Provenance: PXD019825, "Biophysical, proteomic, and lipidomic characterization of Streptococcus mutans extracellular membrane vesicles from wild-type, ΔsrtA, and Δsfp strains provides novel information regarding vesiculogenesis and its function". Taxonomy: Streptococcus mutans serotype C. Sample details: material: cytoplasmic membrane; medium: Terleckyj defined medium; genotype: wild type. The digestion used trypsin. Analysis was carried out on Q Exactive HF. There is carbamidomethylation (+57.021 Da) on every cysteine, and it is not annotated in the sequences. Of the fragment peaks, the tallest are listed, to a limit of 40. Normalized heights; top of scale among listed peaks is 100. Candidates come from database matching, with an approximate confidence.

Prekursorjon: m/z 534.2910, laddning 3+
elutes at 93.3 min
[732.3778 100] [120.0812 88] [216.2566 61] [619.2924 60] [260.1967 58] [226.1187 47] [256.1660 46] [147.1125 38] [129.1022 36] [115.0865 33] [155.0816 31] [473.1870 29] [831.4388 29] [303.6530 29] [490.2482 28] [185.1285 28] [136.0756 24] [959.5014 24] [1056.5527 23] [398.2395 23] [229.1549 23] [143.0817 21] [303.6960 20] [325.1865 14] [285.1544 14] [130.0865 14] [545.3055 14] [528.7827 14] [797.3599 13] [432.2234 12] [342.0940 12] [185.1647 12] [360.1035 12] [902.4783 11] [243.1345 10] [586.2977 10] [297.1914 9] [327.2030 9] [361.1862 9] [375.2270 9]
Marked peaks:
147.1125	y1 +K
260.1967	y2 +I
375.2270	y3 +D
490.2482	y4 +D
619.2924	y5 +E
732.3778	y6 +L
831.4388	y7 +V
902.4783	y8 +A
959.5014	y9 +G
1056.5527	y10 +P
528.7827	y10²⁺
143.0817	b2 +AA
256.1660	b3 +I
327.2030	b4 +A
398.2395	b5 +A
545.3055	b6 +F
129.1022	y1-H2O
130.0865	y1-NH3
115.0865	a2
155.0816	PG internal
185.1285	AI internal
226.1187	PGA internal
243.1345	LE internal
325.1865	PGAV internal
342.0940	EDD-H2O internal
360.1035	EDD internal
473.1870	LEDD internal
120.0812	imm F
Best hit: AAIAAFPGAVLEDDIK - almost certain
Mods: none
Formula: C73H117N17O23
Calculated mass: 1599.8508 Da
Source protein: Aspartate-semialdehyde dehydrogenase (asd, P10539)
Organism: Streptococcus mutans
Precursor neutral mass: 1599.851 Da
Order not shown by the fragments: none